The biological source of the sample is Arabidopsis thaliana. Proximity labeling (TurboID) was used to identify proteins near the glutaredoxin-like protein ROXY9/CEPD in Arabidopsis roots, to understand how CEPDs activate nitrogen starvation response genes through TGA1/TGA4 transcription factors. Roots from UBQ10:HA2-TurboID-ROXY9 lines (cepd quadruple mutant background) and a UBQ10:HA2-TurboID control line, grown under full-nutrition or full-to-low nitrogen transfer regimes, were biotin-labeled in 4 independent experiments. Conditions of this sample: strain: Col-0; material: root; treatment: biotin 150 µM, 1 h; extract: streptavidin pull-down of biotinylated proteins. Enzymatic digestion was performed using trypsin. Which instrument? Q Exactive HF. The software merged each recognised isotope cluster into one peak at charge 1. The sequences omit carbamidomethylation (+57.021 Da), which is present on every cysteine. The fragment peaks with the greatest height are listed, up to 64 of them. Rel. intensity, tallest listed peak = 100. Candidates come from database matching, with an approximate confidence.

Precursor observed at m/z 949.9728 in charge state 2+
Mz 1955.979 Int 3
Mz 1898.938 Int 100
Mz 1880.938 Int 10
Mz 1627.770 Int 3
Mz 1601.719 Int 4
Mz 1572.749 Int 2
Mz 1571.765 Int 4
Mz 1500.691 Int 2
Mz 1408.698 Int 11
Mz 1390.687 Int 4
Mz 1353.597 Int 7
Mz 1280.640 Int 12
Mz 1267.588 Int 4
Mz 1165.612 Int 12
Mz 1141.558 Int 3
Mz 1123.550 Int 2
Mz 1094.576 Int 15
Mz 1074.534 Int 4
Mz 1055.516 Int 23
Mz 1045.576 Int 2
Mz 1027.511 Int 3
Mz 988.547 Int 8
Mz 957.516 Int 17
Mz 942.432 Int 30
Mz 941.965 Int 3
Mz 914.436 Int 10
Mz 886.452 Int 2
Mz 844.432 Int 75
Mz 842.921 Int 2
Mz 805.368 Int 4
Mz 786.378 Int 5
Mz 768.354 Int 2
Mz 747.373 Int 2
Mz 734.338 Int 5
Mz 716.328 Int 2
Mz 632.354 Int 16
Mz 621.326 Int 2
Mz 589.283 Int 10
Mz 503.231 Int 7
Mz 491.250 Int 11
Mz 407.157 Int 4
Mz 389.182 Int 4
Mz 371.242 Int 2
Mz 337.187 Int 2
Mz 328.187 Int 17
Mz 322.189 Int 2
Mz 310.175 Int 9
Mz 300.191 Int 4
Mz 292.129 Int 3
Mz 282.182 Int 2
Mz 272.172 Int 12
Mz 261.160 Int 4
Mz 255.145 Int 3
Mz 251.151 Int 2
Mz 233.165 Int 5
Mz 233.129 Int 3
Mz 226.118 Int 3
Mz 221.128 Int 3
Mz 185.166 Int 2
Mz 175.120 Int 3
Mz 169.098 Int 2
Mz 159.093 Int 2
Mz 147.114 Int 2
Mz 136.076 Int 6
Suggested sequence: (fo)-VSLYQDAHIPDNFVPR (80%); alternatively VS(fo)LYQDAHIPDNFVPR (5%)
Localization is not certain.
Precursor neutral mass: 1897.931 Da
Fragment assignments for the leading candidate:
Mz 1955.979 Int 3 <unassigned>
Mz 1898.938 Int 100 <p>
Mz 1880.938 Int 10 <unassigned>
Mz 1627.770 Int 3 <b14>
Mz 1601.719 Int 4 <unassigned>
Mz 1572.749 Int 2 <unassigned>
Mz 1571.765 Int 4 <y13>
Mz 1500.691 Int 2 <unassigned>
Mz 1408.698 Int 11 <y12>
Mz 1390.687 Int 4 <y12-H2O>
Mz 1353.597 Int 7 <unassigned>
Mz 1280.640 Int 12 <y11>
Mz 1267.588 Int 4 <b11>
Mz 1165.612 Int 12 <y10>
Mz 1141.558 Int 3 <unassigned>
Mz 1123.550 Int 2 <unassigned>
Mz 1094.576 Int 15 <y9>
Mz 1074.534 Int 4 <unassigned>
Mz 1055.516 Int 23 <b9>
Mz 1045.576 Int 2 <unassigned>
Mz 1027.511 Int 3 <unassigned>
Mz 988.547 Int 8 <unassigned>
Mz 957.516 Int 17 <y8>
Mz 942.432 Int 30 <b8>
Mz 941.965 Int 3 <unassigned>
Mz 914.436 Int 10 <a8>
Mz 886.452 Int 2 <y15^2>
Mz 844.432 Int 75 <y7>
Mz 842.921 Int 2 <y14^2>
Mz 805.368 Int 4 <b7>
Mz 786.378 Int 5 <y13^2>
Mz 768.354 Int 2 <unassigned>
Mz 747.373 Int 2 <y6>
Mz 734.338 Int 5 <b6>
Mz 716.328 Int 2 <b6-H2O>
Mz 632.354 Int 16 <y5>
Mz 621.326 Int 2 <unassigned>
Mz 589.283 Int 10 <unassigned>
Mz 503.231 Int 7 <unassigned>
Mz 491.250 Int 11 <b4>
Mz 407.157 Int 4 <int YQD>
Mz 389.182 Int 4 <unassigned>
Mz 371.242 Int 2 <y3>
Mz 337.187 Int 2 <unassigned>
Mz 328.187 Int 17 <b3>
Mz 322.189 Int 2 <int AHI>
Mz 310.175 Int 9 <b3-H2O>
Mz 300.191 Int 4 <a3>
Mz 292.129 Int 3 <int YQ>
Mz 282.182 Int 2 <unassigned>
Mz 272.172 Int 12 <y2>
Mz 261.160 Int 4 <unassigned>
Mz 255.145 Int 3 <y2-NH3>
Mz 251.151 Int 2 <int HI>
Mz 233.165 Int 5 <unassigned>
Mz 233.129 Int 3 <unassigned>
Mz 226.118 Int 3 <unassigned>
Mz 221.128 Int 3 <unassigned>
Mz 185.166 Int 2 <unassigned>
Mz 175.120 Int 3 <y1>
Mz 169.098 Int 2 <unassigned>
Mz 159.093 Int 2 <unassigned>
Mz 147.114 Int 2 <unassigned>
Mz 136.076 Int 6 <imm Y>